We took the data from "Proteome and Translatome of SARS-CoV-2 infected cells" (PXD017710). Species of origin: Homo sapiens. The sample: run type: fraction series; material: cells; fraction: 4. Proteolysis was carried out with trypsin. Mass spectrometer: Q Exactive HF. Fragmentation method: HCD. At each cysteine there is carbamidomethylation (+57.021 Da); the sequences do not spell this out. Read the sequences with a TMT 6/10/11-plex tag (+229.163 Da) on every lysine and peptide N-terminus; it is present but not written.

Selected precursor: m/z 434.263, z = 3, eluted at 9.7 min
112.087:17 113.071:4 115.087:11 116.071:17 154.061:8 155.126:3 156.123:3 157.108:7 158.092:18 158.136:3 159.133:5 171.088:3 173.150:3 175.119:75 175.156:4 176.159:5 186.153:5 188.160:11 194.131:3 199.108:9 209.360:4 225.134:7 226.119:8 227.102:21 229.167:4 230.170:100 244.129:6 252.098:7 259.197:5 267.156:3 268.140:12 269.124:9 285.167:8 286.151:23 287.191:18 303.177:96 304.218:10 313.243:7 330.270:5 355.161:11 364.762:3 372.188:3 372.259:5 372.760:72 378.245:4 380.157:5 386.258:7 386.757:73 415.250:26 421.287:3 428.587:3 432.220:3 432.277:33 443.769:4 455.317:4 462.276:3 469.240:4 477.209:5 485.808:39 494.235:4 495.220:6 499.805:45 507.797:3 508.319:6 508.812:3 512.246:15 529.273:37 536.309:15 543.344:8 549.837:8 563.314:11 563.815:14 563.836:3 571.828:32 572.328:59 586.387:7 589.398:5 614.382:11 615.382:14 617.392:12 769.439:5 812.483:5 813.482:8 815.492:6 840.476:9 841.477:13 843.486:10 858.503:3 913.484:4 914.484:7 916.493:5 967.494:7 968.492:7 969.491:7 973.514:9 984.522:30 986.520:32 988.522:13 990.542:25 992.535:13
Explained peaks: 112.087 R-NH3 immonium, 157.108 y1-H2O, 158.092 y1-NH3, 175.119 y1, 230.170 tag ion, 259.197 a1, 285.167 y2-H2O, 286.151 y2-NH3, 287.191 b1, 303.177 y2, 355.161 int(PEQ), 378.245 b3-NH3²⁺, 386.757 b3²⁺, 415.250 b2, 428.587 p-NH3³⁺, 432.220 y3, 443.769 y5²⁺, 499.805 b5²⁺, 507.797 y6²⁺, 512.246 y4-NH3, 529.273 y4, 563.836 b6²⁺
Plausible peptides:
- GQKPEQR, almost certain
Modified residues: only the fixed ones
Molecular formula: C50[13C]8H99N15[15N]2O16
Calculated mass: 1299.7665 Da
Backbone bonds with an ion: 6 of 6
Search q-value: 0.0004
Species: Homo sapiens
Residues whose order the peaks leave open: none